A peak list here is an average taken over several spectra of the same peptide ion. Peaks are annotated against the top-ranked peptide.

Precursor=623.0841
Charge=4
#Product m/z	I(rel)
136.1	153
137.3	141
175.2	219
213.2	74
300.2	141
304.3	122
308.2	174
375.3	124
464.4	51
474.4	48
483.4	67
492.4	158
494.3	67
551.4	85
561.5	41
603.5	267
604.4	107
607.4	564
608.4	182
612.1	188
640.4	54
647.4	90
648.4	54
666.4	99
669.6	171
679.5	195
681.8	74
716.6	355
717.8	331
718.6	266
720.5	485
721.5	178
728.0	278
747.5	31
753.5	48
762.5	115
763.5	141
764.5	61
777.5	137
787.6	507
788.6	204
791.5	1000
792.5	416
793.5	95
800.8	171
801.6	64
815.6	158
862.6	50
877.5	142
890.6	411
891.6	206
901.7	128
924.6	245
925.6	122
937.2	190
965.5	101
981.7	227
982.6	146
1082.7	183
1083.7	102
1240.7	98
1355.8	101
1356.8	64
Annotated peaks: 175.2 [y1], 304.3 [b6++], 308.2 [b3], 375.3 [y3], 464.4 [a5], 474.4 [b5-H2O], 492.4 [b5], 603.5 [y5], 604.4 [y5 isotope], 607.4 [b6], 608.4 [b6 isotope], 612.1 [y12-H2O++], 669.6 [y13-H2O++], 716.6 [y6], 720.5 [b7], 721.5 [b7 isotope], 763.5 [a8], 787.6 [y7], 788.6 [y7 isotope], 791.5 [b8], 792.5 [b8 isotope], 800.8 [y15++], 862.6 [a9], 890.6 [b9], 891.6 [b9 isotope], 924.6 [y8], 925.6 [y8 isotope], 981.7 [y9], 982.6 [y9 isotope], 1082.7 [y10], 1083.7 [y10 isotope], 1240.7 [y12], 1355.8 [y13], 1356.8 [y13 isotope]
Proposed peptide: GHIALDIAVFPN[+0.9840]GTTGHALDILSR
Confidence: 98%
Modifications: deamidation on N12; Monoisotopic mass: 2488.3074 Da

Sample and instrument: Sample organism: Zea mays. MS2 fragmentation method: HCD. Fragment m/z values are accurate only to about 0.5.